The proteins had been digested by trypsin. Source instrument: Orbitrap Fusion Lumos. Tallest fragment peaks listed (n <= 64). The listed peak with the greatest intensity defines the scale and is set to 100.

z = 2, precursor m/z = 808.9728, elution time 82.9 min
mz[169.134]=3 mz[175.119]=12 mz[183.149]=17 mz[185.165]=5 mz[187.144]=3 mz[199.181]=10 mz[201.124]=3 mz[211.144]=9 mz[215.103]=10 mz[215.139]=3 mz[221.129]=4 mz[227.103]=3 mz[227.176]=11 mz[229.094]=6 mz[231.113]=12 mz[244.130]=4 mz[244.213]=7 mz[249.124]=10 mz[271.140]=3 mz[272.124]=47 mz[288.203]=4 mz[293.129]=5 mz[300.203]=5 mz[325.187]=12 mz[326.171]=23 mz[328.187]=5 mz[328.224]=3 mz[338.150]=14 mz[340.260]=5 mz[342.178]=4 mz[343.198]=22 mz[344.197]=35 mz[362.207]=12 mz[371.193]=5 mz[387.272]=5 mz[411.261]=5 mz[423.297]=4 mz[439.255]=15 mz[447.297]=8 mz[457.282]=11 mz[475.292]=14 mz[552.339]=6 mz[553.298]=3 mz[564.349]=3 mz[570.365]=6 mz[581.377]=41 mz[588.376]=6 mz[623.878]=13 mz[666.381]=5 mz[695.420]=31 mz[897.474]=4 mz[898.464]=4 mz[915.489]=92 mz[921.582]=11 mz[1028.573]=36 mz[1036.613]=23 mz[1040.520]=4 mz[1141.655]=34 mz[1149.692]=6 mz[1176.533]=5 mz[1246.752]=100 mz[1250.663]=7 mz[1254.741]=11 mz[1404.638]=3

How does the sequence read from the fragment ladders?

The precursor is at m/z 808.9728, its charge is 2+, and its neutral mass is 1615.931 Da.

y ladder, starting at 19.018 for water plus a proton, read from the C-terminus:
y1 175.119: +156.101 = R
y2 288.203: +113.084 = L/I
y3 387.272: +99.069 = V
y5 581.377: +194.105 = a gap consistent with P + P
y6 695.420: +114.043 = N
y8 921.582: +226.162 = a gap consistent with L/I + L/I
y9 1036.613: +115.031 = D
y10 1149.692: +113.079 = L/I
y11 1246.752: +97.060 = P
The last y ion falls 370.19 short of MH+, which corresponds to a gap, not read here

The b ions, taken from the N-terminus, build up from a proton (1.007):
b2 215.103: +214.096 = a gap that could be D + V
b3 272.124: +57.021 = G
b4 371.193: +99.069 = V

Putting the steps together: [gap 214.096]GVPLD[gap 226.162]N[gap 194.105]VLR. This is not a full sequence. Any L could be I.

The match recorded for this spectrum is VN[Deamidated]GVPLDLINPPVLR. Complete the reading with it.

214.096: VN[Deamidated], 214.095 by calculation
226.162: LI, 226.168 by calculation
194.105: PP, 194.106 by calculation
The whole peptide comes to 1615.930 Da, against 1615.931 measured.

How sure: very high
Annotated peaks: 175.119 = y1; 215.103 = b2; 244.130 = a3; 272.124 = b3; 288.203 = y2; 325.187 = int(INP); 326.171 = int(PLD); 343.198 = a4; 371.193 = b4; 387.272 = y3; 439.255 = int(PLDL); 552.339 = int(PLDLI); 564.349 = y5-NH3; 581.377 = y5; 623.878 = y11++; 666.381 = int(PLDLIN); 695.420 = y6; 921.582 = y8; 1036.613 = y9; 1149.692 = y10; 1246.752 = y11
Probably mixed in: FTIIILPTQSDVLR, charge 2, m/z 808.47; its peaks: 249.124 = b2; 362.207 = b3; 475.292 = b4; 588.376 = b5; 915.489 = y8; 1028.573 = y9; 1141.655 = y10; 1254.741 = y11